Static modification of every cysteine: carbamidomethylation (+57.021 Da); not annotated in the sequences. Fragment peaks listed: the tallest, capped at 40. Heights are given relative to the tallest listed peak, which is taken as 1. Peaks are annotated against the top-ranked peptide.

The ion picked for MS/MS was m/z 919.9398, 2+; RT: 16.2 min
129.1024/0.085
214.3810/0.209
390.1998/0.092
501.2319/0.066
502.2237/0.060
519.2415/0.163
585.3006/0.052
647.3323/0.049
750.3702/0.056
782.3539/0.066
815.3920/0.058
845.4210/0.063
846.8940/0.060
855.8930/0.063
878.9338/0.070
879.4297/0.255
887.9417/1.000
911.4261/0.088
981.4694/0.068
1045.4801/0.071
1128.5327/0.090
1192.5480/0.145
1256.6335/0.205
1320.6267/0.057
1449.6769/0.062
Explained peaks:
- y_3 +NEK, 390.1998
- y_4 +E, 519.2415
- y_5 +K, 647.3323
- b_5, 585.3006
- b_9, 1045.4801
- b_10 +F, 1192.5480
- b_11 +K, 1320.6267
- b_12 +E, 1449.6769
- b_13++ +N, 782.3539
- b_14++ +E, 846.8940
- y_1-H2O, 129.1024
- y_4-H2O, 501.2319
- y_4-NH3, 502.2237
- b_11-CH4SO, 1256.6335
- precursor-CH4SO++, 887.9417
- precursor-NH3++, 911.4261
ID: LARDEM[+15.9949]QGQFKENEK
P(correct): 99%
PTMs: oxidation on M6
Formula: C76H123N23O28S
Theoretical neutral mass: 1837.8629 Da
Mass error: +1.2 ppm
Share of listed intensity explained: 71%
Protein match: Myosin motor domain-containing protein (DPMN_026642, A0A9D4RDQ0)
Observed mass: 1837.865 Da

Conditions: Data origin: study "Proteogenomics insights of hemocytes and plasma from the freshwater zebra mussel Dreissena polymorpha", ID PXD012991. The sample was prepared from Dreissena polymorpha. Proteins were subjected to digestion with trypsin. Spectra were acquired on Q Exactive.